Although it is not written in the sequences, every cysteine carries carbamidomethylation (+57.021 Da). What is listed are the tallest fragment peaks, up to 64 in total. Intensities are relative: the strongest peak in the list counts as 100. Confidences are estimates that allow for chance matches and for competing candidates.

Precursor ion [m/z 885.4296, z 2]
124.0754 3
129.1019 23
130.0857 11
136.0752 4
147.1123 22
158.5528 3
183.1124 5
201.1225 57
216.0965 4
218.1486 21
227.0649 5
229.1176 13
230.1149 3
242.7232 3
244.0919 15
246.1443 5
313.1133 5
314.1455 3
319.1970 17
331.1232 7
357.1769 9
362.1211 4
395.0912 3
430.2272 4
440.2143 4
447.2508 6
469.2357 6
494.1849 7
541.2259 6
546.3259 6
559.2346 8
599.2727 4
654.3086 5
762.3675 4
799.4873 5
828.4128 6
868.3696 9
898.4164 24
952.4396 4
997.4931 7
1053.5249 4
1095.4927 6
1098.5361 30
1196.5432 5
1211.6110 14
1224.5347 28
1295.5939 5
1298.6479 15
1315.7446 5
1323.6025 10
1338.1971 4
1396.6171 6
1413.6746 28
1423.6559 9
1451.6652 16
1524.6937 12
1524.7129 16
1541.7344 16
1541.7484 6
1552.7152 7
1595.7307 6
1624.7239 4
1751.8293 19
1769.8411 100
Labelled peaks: 1769.8411 [precursor], 201.1225 [a2], 1098.5361 [y10], 1413.6746 [y13], 1224.5347 [b11], 898.4164 [y8], 129.1019 [y1-H2O], 147.1123 [y1], 218.1486 [y2], 319.1970 [y3], 1524.7129 [y14-NH3], 1451.6652 [b13], 1298.6479 [y12], 244.0919 [int(QD)], 1211.6110 [y11], 229.1176 [b2], 130.0857 [y1-NH3], 1323.6025 [b12], 357.1769 [b3], 1423.6559 [a13], 559.2346 [b5], 997.4931 [y9], 1552.7152 [b14], 331.1232 [int(QDS)], 447.2508 [y4], 541.2259 [b5-H2O], 546.3259 [y5], 1541.7484 [y14], 1196.5432 [a11], 313.1133 [int(QDS-H2O)], 654.3086 [b6-H2O], 762.3675 [y14-H2O²⁺], 430.2272 [y4-NH3], 216.0965 [int(QD-CO)], 230.1149 [int(QT)]
First choice: DIQDSLTVSNEVQTAK with a sodium ion in place of a proton (+21.982 Da) (unlocalised) (90%)
Source protein: F-actin-capping protein subunit alpha-2 (Capza2, Q3T1K5); Protein positions: 211-226; Taxon: Rattus norvegicus; Precursor neutral mass: 1768.845 Da

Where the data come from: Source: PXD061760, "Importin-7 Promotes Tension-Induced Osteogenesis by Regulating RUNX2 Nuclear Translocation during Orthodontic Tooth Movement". This sample is of Rattus norvegicus origin. Conditions of this sample: material: bone marrow mesenchymal stem cells (lysate); pull-down: anti-IPO7 antibody; extract: immunoprecipitate. The proteins had been digested by trypsin. Instrument used: Q Exactive. Charge deconvolution was applied to those fragments whose charge was readable.